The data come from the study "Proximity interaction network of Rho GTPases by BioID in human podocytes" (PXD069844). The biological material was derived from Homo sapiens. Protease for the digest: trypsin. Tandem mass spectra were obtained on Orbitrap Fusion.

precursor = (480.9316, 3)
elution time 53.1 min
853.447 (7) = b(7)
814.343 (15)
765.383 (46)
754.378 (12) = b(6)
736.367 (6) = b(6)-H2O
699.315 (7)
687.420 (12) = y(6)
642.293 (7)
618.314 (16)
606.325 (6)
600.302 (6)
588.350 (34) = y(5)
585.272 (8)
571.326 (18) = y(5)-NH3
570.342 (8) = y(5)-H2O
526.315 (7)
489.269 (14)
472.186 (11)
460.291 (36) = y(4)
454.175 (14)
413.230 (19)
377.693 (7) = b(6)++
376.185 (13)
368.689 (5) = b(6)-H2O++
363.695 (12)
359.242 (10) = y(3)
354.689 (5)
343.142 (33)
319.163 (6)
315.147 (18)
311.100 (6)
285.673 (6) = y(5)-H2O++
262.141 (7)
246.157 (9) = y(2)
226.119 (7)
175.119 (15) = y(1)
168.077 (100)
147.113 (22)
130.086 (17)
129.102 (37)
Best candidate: TK[Carboxymethyl]DHTLVQTIAR 0.40; or none of these 0.60